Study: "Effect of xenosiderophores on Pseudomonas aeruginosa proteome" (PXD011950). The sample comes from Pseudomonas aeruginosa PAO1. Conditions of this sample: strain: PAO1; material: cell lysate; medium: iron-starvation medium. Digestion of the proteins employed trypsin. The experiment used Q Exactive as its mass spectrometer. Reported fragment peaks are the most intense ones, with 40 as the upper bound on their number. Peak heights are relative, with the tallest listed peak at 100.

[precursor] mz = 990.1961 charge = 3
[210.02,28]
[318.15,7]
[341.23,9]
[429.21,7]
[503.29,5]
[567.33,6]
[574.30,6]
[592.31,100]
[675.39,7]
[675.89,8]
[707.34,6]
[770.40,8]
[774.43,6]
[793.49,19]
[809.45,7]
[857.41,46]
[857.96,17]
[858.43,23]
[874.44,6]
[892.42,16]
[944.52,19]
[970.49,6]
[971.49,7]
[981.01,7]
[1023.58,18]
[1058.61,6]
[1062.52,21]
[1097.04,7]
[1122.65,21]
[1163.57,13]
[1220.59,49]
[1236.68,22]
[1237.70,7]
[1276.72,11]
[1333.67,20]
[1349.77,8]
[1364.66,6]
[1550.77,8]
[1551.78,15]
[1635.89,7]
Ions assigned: int. PGY at 318.15; b3 at 341.23; b9-H2O++ at 503.29; b5 at 567.33; y5 at 592.31; b12++ at 675.39; b12++ isotope at 675.89; y6 at 707.34; b15-NH3++ at 774.43; b7 at 793.49; b16-H2O++ at 809.45; y18-NH3++ at 858.43; y8 at 892.42; b9 at 1023.58; y10 at 1062.52; b10 at 1122.65; y11 at 1163.57; y12 at 1220.59; b11 at 1236.68; y13 at 1333.67; b12 at 1349.77; b16 at 1635.89
Peptide call: RLAPELLTEVNLGGTAIGTGINADPGYQK (99%)
Modifications: none
Formula: C130H214N36O43
Theoretical neutral mass: 2967.5665 Da
Explained intensity: 65%
Observed mass: 2967.566 Da